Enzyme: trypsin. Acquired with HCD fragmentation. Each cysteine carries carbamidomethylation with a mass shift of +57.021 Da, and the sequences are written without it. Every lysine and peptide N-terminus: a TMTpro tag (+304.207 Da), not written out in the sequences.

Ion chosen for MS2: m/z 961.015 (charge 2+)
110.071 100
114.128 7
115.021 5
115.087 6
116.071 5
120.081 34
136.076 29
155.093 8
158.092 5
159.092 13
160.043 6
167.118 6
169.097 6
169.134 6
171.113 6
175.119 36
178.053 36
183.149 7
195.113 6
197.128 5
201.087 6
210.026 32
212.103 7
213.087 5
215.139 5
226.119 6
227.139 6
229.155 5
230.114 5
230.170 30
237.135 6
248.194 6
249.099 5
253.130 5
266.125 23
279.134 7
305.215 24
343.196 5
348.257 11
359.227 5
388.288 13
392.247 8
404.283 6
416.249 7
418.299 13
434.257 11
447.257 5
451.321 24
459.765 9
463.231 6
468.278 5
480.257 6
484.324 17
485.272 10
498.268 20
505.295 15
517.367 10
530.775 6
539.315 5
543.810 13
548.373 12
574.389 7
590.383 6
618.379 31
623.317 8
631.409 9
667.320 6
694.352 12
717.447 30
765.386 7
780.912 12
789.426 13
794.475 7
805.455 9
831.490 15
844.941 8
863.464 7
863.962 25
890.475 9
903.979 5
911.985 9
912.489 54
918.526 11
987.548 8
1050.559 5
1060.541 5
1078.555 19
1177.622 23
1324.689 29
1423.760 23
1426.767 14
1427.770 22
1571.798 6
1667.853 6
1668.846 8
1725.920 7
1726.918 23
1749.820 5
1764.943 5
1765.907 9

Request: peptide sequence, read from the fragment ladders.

A precursor at m/z 961.015 with charge 2+ means a neutral mass of 1920.015 Da.

The b series is read from the N-terminus and starts from a proton (1.007):
b1 434.257: +433.250 = E with the terminal +304.21
b2 505.295: +71.038 = A
b3 618.379: +113.084 = L/I
b4 717.447: +99.068 = V
b5 831.490: +114.043 = N
b6 918.526: +87.036 = S
b7 1078.555: +160.029 = C(+57.02)
b8 1177.622: +99.067 = V
b9 1324.689: +147.067 = F
b10 1423.760: +99.071 = V
Going from the last b ion to the whole peptide (MH+ minus water): 479.25 = a gap, left open

Reading, N- to C-terminus: EALVNSCVFV<479.25> (unresolved stretches are given as masses). Mass does not tell L from I, so L stands for either.

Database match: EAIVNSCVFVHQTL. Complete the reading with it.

Gap 479.25 -> HQTL (479.249)
Its calculated mass is 1920.010 Da, and the precursor gives 1920.015.

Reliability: firm
Fragment matches:
m/z 110.071: Imm-H
m/z 120.081: Imm-F
m/z 618.379: b3
m/z 717.447: b4
m/z 1324.689: b9
m/z 305.215: tag ion
m/z 1423.760: b10
m/z 1177.622: b8
m/z 498.268: y4
m/z 1078.555: b7
m/z 831.490: b5
m/z 505.295: b2
m/z 780.912: b11 2+
m/z 918.526: b6
m/z 434.257: b1
m/z 844.941: b12 2+
m/z 480.257: y4-H2O
m/z 590.383: a3
m/z 343.196: y3-H2O
m/z 215.139: y2-H2O
m/z 1060.541: b7-H2O
m/z 1050.559: a7